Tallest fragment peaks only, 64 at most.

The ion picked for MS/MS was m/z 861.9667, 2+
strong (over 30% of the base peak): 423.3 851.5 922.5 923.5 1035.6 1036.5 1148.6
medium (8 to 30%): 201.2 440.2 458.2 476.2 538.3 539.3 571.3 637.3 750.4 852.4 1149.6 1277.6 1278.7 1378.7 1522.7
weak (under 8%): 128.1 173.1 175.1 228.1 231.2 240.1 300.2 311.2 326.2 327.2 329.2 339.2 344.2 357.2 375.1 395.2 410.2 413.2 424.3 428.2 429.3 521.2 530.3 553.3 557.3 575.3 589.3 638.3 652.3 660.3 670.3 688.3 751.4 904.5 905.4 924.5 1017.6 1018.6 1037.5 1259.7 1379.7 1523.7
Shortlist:
#1 VTGSTEILATLVDFTR	0.99
Modifications: none | Theoretical neutral mass: 1721.9200 Da | Error: -0.6 ppm | Share of listed intensity explained: 80% | Cleavages seen: 12 of 15 | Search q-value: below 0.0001 | Protein match: Periplasmic protein TonB links inner and outer membranes-like (Tery_2593, Q111N4) | Location: 674-689 | Precursor neutral mass: 1721.919 Da
Assignments:
175.1	y1
423.3	y3
538.3	y4
637.3	y5
750.4	y6
851.5	y7
922.5	y8
1035.6	y9
1148.6	y10
1277.6	y11
1378.7	y12
1522.7	y14
201.2	b2
575.3	b6
688.3	b7
521.2	y4-NH3
904.5	y8-H2O
1017.6	y9-H2O
1259.7	y11-H2O
240.1	b3-H2O
428.2	b5-H2O
557.3	b6-H2O
670.3	b7-H2O
173.1	a2
660.3	a7
424.3	y3 M+1
638.3	y5 M+1
751.4	y6 M+1
852.4	y7 M+1
923.5	y8 M+1
1036.5	y9 M+1
1149.6	y10 M+1
1278.7	y11 M+1
1379.7	y12 M+1
1523.7	y14 M+1

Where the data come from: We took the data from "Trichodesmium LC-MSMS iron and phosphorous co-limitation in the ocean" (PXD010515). Species: Trichodesmium erythraeum IMS101. Experimental condition: strain: IMS101. The proteins underwent trypsin digestion. The experiment used Orbitrap Fusion as its mass spectrometer. Expect fragment mass errors of up to 0.5 m/z.